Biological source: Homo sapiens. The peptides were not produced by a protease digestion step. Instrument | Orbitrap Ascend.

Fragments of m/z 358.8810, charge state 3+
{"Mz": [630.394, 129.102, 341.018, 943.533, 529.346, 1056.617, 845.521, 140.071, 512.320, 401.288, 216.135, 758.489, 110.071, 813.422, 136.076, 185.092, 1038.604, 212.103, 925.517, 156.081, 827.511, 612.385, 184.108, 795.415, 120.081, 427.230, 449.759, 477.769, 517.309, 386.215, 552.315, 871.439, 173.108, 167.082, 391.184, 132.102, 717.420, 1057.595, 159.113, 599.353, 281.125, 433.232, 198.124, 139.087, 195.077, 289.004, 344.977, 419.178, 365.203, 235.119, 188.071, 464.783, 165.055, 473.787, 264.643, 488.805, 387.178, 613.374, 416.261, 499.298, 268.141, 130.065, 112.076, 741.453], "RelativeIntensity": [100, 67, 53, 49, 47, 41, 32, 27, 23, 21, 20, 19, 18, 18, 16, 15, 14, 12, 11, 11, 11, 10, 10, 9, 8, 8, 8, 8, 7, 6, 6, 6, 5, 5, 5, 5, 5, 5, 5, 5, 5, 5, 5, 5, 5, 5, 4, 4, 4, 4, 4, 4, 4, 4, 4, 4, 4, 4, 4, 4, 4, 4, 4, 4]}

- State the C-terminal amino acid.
  Leucine or isoleucine, written L/I.

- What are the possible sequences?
  QTSKTQRLL, firm

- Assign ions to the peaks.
  y1+ = 132.102; SK-H2O internal = 198.124; b2-H2O+ = 212.103; SK internal = 216.135; b5-H2O++ = 264.643; TQR internal = 386.215; y3+ = 401.288; b4-H2O+ = 427.230; y8-H2O++ = 464.783; y8++ = 473.787; TQRL internal = 499.298; y4-NH3+ = 512.320; y4+ = 529.346; y5-H2O+ = 612.385; y5+ = 630.394; y6+ = 758.489; b7-NH3+ = 813.422; y7-H2O+ = 827.511; y7+ = 845.521; b8-H2O+ = 925.517; b8+ = 943.533

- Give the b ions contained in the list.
  b8.

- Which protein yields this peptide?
  Arf-GAP with Rho-GAP domain, ANK repeat and PH domain-containing protein 1 (ARAP1, Q96P48), residues 997 to 1005.

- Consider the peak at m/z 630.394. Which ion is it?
  The ion y5+ accounts for m/z 630.394: the last 5 residues (TQRLL), charge 1+.